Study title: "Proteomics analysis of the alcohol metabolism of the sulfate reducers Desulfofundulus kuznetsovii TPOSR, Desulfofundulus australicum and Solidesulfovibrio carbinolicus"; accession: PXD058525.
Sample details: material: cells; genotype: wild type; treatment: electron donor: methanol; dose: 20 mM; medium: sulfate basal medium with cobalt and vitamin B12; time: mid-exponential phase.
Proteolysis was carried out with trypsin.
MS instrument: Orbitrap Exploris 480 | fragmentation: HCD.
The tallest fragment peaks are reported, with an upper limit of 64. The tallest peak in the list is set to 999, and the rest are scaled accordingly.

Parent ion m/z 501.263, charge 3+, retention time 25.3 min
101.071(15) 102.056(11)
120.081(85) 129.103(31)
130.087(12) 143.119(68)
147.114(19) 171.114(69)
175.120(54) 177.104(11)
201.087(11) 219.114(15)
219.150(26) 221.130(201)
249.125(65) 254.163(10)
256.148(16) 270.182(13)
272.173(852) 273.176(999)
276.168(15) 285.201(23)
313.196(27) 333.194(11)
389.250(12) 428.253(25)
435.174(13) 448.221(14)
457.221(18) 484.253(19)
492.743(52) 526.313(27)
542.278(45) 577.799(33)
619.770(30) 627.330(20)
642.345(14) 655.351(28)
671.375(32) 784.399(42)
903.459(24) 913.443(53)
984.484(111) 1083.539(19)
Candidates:
1) TFVAVAEEEHLTR 99%
Elemental formula: C66H104N18O22 | Share of listed intensity explained: 28% | Neutral mass: 1500.767 Da | Residues whose order the peaks leave open: T1-F2
Ions assigned: 102.056 immonium E | 120.081 immonium F | 175.120 y1 | 221.130 a2 | 249.125 b2 | 270.182 int(VAV) | 276.168 y2 | 389.250 y3 | 448.221 y7-H2O 2+ | 457.221 y7 2+ | 492.743 y8 2+ | 526.313 y4 | 542.278 y9 2+ | 577.799 y10 2+ | 627.330 y11 2+ | 655.351 y5 | 784.399 y6 | 913.443 y7 | 984.484 y8 | 1083.539 y9